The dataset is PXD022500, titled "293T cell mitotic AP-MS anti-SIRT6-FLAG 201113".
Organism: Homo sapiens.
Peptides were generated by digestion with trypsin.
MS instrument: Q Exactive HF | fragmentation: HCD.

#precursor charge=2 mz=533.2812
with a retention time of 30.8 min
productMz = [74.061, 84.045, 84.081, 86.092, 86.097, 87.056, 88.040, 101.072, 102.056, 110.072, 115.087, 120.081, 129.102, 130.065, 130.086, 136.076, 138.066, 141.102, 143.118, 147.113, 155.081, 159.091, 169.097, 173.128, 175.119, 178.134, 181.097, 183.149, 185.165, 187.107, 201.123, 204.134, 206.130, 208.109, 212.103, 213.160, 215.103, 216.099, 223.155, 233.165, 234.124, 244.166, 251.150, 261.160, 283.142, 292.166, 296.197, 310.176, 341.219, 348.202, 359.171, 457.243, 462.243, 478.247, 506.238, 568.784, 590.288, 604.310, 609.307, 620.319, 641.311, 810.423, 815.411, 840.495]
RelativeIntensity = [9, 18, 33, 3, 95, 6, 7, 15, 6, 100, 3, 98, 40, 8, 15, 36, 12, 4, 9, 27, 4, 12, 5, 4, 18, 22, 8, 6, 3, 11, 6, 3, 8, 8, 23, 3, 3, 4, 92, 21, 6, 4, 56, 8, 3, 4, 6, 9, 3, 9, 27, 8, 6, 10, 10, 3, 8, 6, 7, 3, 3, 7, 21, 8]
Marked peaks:
mz,ion
147.113,y1 +K
310.176,y2 +Y
457.243,y3 +F
604.310,y4 +F
815.411,y6 +PN
251.150,b2 +HL
348.202,b3 +P
462.243,b4 +N
609.307,b5 +F
129.102,y1-H2O
130.086,y1-NH3
292.166,y2-H2O
223.155,a2
212.103,internal-PN
359.171,internal-PNF
506.238,internal-PNFF
84.081,imm K-NH3
86.097,imm L/I
87.056,imm N
110.072,imm H
120.081,imm F
136.076,imm Y
Best hit: HLPNFFYK, probability 99%
PTMs: none; Calculated monoisotopic mass: 1064.5444 Da; Explained intensity: 70%; Cleavages seen: 6 of 7; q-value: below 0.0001; Measured neutral mass: 1064.548 Da; Residues whose order the peaks leave open: H1-L2